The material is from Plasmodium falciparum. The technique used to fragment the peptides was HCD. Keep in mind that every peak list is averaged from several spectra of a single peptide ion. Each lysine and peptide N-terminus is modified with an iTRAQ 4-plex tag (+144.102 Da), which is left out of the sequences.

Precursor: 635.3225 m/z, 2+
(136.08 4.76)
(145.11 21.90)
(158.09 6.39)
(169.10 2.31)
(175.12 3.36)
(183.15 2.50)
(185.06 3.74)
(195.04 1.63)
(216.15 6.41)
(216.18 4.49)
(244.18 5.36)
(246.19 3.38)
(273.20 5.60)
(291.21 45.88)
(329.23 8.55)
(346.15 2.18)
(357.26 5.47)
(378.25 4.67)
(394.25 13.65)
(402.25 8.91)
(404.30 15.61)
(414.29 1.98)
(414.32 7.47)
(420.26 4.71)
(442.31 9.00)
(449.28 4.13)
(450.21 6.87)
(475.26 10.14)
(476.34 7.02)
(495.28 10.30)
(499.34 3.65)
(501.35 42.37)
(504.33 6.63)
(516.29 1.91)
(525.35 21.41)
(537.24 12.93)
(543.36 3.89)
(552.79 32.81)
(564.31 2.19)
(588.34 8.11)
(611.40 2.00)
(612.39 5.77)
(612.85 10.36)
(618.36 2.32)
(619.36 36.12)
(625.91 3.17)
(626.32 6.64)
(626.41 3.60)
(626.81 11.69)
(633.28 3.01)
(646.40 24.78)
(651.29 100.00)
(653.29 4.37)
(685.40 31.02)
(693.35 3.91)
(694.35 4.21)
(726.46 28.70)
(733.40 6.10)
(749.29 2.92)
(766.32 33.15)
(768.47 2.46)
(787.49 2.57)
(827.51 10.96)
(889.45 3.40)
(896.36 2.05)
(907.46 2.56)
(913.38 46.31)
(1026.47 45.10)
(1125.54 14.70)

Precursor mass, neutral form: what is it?
It comes to 1268.630 Da, via (m/z − 1.00728) × 2.

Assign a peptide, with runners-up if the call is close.
VLFDNSSMGR (confidence 99%)

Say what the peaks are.
cleaved tag 145.11; y1-NH3 158.09; y1 175.12; a1 216.18; b1 244.18; y3-NH3 346.15; b2 357.26; y4 450.21; a3 476.34; b3 504.33; y5 537.24; b4 619.36; p-H2O^2 626.32; p-NH3^2 626.81; y6-H2O 633.28; y6 651.29; b5 733.40; y7-NH3 749.29; y7 766.32; b7-H2O 889.45; y8-NH3 896.36; b7 907.46; y8 913.38; y9 1026.47